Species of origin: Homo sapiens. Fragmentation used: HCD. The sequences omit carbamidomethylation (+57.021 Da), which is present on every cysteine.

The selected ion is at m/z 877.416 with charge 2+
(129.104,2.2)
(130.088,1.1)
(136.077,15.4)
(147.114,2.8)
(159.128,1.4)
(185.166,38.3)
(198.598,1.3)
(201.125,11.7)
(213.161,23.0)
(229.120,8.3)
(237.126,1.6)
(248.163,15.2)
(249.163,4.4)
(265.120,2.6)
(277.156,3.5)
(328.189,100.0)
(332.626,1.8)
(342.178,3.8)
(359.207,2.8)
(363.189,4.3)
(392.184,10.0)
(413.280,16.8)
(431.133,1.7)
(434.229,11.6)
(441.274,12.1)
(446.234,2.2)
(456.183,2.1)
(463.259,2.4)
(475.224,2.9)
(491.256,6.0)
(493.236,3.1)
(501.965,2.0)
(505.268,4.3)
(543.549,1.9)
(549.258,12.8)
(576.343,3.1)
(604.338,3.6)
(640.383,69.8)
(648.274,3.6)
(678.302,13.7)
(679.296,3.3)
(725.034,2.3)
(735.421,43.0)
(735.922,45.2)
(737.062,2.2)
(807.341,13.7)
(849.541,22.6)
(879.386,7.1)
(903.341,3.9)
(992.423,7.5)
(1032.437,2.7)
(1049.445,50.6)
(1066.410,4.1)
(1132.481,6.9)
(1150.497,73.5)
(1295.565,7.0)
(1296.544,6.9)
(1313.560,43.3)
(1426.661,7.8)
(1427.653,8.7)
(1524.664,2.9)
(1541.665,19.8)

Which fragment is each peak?
y1 +K	147.114
y2 +T	248.163
y3 +D	363.189
y4 +A	434.229
y5 +D	549.258
y6 +E	678.302
y7 +E	807.341
y9 +NA	992.423
y10 +G	1049.445
y11 +T	1150.497
y12 +Y	1313.560
y13 +L	1426.661
y14 +D	1541.665
b2 +IV	213.161
b3 +D	328.189
b4 +L	441.274
b5 +Y	604.338
y1-H2O	129.104
y1-NH3	130.088
y11-H2O	1132.481
y12-H2O	1295.565
y12-NH3	1296.544
y12-H2O(2+)	648.274
y14-NH3	1524.664
a2	185.166
a4	413.280
a5	576.343
int(DL-CO)	201.125
int(DL)	229.120
int(YT-CO)	237.126
int(LY-CO)	249.163
int(YT)	265.120
int(LY)	277.156
int(DLY)	392.184
int(VDLY)	491.256
int(DLYT)	493.236
imm(Y)	136.077
y13 M+1	1427.653

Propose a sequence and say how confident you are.
1) IVDLYTGNAEEDADTK	99%

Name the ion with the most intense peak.
m/z 328.189 is labelled b3, which refers to the first 3 residues (IVD), charge 1+.

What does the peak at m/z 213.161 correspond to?
Ion: b2. m/z: 213.161. Corresponds to the first 2 residues (IV), charge 1+.

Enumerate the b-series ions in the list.
b2, b3, b4 and b5.